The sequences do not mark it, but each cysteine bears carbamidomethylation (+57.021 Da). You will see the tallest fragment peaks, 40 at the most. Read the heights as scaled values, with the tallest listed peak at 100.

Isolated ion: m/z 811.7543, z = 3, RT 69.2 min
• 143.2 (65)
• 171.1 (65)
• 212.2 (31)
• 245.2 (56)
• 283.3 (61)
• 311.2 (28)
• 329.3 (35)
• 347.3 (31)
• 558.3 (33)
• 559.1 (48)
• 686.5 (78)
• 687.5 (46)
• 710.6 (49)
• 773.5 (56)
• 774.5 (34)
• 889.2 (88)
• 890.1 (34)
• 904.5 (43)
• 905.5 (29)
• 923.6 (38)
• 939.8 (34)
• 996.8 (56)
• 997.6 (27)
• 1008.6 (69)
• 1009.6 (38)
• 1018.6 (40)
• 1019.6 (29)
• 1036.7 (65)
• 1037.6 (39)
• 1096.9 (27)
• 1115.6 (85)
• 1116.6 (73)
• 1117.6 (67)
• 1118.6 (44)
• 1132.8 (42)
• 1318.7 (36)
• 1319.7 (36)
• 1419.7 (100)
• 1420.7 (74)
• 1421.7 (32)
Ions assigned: no ion series assigned
Candidate sequences: unidentified

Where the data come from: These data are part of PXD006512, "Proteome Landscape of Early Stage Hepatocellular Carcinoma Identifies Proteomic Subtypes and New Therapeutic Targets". In terms of species, the sample is from Homo sapiens. The protease here was trypsin. Acquisition: HCD on Orbitrap Fusion. Fragment m/z values are accurate only to about 0.5.